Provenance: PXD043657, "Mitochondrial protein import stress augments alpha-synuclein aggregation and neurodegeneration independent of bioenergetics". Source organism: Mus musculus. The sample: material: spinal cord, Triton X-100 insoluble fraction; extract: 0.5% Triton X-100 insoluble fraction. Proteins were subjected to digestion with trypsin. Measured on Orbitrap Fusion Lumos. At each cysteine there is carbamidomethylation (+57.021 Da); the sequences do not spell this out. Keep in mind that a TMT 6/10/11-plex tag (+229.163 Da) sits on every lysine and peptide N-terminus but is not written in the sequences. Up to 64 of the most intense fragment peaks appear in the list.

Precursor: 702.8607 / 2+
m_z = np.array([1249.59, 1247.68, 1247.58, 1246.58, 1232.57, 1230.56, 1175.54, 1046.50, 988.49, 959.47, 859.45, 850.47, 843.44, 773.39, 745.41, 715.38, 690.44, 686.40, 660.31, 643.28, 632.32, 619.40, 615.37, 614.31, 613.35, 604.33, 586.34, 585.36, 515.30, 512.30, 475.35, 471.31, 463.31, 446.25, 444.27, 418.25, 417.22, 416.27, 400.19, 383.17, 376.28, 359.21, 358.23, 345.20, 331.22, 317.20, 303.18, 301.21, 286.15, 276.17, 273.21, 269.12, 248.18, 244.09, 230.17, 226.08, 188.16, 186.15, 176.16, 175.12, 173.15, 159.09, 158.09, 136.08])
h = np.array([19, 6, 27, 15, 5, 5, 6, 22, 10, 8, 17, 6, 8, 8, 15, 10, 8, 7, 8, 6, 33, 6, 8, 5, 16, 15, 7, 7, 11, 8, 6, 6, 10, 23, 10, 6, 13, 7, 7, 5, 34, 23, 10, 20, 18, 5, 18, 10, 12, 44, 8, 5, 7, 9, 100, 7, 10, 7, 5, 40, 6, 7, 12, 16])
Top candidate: ESWLNENQR
Confidence in the match: 0.99
Theoretical neutral mass: 1403.6996 Da
Error: +5.1 ppm
Bonds covered: 8 of 8
Organism: Mus musculus
Order taken from the database: none
Ion assignments: 158.09 [y1-NH3]; 159.09 [Imm-W]; 175.12 [y1]; 230.17 [intact tag]; 286.15 [y2-NH3]; 303.18 [y2]; 331.22 [a1]; 359.21 [b1]; 400.19 [y3-NH3]; 417.22 [y3]; 418.25 [a2]; 446.25 [b2]; 604.33 [a3]; 614.31 [b3-H2O]; 632.32 [b3]; 643.28 [y5-NH3]; 660.31 [y5]; 745.41 [b4]; 773.39 [y6]; 859.45 [b5]; 959.47 [y7]; 988.49 [b6]; 1046.50 [y8]